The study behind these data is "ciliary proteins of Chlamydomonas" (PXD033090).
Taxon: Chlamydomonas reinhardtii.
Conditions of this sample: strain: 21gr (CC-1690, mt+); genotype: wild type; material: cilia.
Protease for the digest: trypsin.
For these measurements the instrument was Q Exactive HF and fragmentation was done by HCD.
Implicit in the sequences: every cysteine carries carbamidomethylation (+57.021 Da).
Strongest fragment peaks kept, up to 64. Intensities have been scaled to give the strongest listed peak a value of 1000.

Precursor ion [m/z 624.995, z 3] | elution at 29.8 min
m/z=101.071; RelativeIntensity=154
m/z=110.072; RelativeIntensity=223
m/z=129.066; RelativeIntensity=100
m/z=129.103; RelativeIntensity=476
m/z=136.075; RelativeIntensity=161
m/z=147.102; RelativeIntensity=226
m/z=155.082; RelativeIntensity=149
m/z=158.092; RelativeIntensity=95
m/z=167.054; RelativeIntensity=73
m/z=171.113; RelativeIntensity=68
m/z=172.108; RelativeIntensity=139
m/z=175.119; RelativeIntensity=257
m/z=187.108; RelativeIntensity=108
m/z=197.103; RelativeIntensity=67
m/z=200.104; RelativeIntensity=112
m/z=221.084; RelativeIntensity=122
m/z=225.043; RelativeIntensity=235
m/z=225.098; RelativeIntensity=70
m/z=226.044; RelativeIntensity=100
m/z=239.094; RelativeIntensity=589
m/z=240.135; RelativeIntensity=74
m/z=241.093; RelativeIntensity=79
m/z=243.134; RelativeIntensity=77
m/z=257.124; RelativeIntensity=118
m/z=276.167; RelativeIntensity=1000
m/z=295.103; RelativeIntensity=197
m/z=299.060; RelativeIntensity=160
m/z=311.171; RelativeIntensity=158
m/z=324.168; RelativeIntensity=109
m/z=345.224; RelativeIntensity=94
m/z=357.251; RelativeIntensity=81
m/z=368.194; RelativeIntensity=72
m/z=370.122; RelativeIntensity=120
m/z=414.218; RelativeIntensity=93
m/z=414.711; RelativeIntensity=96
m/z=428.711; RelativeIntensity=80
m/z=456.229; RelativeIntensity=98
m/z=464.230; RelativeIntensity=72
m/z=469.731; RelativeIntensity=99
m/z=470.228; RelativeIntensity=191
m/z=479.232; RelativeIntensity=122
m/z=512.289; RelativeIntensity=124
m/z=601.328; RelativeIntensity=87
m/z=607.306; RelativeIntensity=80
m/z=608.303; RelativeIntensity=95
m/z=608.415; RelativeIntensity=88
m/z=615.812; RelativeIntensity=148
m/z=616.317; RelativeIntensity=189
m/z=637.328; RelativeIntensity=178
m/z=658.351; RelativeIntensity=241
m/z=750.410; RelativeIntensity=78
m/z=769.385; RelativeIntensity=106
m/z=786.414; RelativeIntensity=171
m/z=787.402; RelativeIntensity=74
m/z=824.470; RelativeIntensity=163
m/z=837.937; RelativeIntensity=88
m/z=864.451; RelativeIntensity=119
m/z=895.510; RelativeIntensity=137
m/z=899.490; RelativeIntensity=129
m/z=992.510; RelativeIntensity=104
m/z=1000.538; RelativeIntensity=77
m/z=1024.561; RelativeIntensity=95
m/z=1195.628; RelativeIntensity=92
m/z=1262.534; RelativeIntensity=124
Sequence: QAGVSHVGHTLQGPIDTR (confidence 99%)
Mods: none | Chemical formula: C79H129N27O26 | Monoisotopic mass: 1871.9602 Da | Explained intensity: 35% | Bonds covered: 9 of 17 | Taxon: Chlamydomonas reinhardtii | Order taken from the database: Q1-A2, V4-H9, P14-D16
Peak identities: 101.071 a(1), 110.072 immonium H, 158.092 y(1)-NH3, 172.108 a(2), 175.119 y(1), 200.104 b(2), 257.124 b(3), 276.167 y(2), 324.168 internal VSH, 428.711 b(9)-NH3++, 479.232 b(10)-NH3++, 601.328 y(5), 658.351 y(6), 769.385 y(7)-NH3, 786.414 y(7), 864.451 y(17)-NH3++, 899.490 y(8), 1000.538 y(9)